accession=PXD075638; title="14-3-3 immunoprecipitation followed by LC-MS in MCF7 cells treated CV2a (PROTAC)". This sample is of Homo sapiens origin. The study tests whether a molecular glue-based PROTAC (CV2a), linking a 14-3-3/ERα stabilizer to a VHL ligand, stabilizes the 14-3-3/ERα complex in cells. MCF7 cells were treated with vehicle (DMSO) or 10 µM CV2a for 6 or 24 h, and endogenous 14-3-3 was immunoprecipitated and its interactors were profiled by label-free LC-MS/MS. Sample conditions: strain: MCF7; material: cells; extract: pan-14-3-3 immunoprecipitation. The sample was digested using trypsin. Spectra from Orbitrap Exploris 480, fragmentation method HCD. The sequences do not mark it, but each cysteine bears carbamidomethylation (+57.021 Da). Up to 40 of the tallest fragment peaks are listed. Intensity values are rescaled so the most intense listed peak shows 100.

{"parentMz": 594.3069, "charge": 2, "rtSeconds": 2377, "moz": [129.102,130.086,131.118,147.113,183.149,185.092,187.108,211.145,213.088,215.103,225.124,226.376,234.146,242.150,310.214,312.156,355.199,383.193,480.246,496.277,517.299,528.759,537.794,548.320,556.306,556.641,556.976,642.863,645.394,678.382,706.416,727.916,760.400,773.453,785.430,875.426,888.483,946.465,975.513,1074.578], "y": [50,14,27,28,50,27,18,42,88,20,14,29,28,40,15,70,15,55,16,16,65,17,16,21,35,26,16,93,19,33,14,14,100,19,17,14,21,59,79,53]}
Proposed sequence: IQADPDYLPR, probability 0.90
Mods: none | Chemical formula: C53H82N14O17 | Theoretical neutral mass: 1186.5982 Da | Error: +0.8 ppm | Bonds covered: 4 of 9 | Organism: Homo sapiens | Observed mass: 1186.599 Da | Order not shown by the fragments: I1-Q2, P5-D6, Y7-R10
Interpreted peaks: b2-NH3 (225.124), b2 (242.150), y9-H2O²⁺ (528.759), y4 (548.320), y6 (760.400), y7 (875.426), y8 (946.465)
Another precursor seems to contribute: IPDVAPIVSDQKPSVSK (3+, m/z 594.00): y1 (147.113), b2 (211.145), y2 (234.146), b5 (496.277), y5 (517.299), y6 (645.394), b7 (706.416), y7 (773.453), y8 (888.483), y9 (975.513), y10 (1074.578)